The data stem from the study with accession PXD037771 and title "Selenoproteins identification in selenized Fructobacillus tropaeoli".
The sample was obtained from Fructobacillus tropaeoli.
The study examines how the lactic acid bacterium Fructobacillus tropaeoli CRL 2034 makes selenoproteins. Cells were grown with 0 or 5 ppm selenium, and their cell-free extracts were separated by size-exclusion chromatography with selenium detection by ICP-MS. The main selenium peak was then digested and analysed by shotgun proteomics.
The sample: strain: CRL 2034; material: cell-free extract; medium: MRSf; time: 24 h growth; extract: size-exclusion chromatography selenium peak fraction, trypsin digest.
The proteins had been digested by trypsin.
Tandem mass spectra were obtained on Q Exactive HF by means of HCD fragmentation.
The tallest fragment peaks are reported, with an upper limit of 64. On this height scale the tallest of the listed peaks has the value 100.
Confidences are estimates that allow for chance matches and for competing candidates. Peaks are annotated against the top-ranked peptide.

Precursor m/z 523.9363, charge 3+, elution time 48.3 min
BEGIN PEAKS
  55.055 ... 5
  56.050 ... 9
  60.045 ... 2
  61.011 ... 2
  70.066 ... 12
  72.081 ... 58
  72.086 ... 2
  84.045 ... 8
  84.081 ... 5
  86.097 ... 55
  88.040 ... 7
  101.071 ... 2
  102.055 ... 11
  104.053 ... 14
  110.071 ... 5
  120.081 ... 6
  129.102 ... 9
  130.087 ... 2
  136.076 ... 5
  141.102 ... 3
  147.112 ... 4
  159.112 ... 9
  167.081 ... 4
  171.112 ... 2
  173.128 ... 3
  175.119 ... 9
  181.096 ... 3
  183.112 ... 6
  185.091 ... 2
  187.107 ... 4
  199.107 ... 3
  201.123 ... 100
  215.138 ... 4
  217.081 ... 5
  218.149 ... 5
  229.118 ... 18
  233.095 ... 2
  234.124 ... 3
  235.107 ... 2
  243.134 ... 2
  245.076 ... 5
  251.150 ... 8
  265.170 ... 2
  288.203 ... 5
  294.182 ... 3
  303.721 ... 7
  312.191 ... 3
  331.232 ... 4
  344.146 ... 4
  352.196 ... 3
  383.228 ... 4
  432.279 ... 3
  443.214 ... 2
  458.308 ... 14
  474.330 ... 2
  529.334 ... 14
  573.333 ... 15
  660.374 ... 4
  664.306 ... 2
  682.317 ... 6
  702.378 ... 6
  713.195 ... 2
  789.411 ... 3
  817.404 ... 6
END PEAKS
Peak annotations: P immonium at 70.066, V immonium at 72.081, E-H2O immonium at 84.045, K-NH3 immonium at 84.081, L/I immonium at 86.097, D immonium at 88.040, E immonium at 102.055, M immonium at 104.053, H immonium at 110.071, y1-H2O at 129.102, y1-NH3 at 130.087, y1 at 147.112, internal PT-CO at 171.112, internal PT-H2O at 181.096, internal PT at 199.107, y2-NH3 at 201.123, internal TL at 215.138, y2 at 218.149, internal VE at 229.118, b2 at 251.150, y5++ at 265.170, internal PTL-H2O at 294.182, internal PTL at 312.191, y3 at 331.232, b3 at 352.196, internal PTLA at 383.228, y4 at 432.279, y5 at 529.334, y6 at 660.374, b7-H2O at 664.306, b7 at 682.317, y7 at 789.411
Best candidate: LHTTGDGVEMPTLAK [99%]
PTMs: none
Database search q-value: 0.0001
From protein: bis(5'-nucleosyl)-tetraphosphatase (symmetrical) (FTRO_0060270, A0A3F3H090)
Location: 113-127
Species: Fructobacillus tropaeoli
Residues the ladder does not order: L1-H2, T4-G7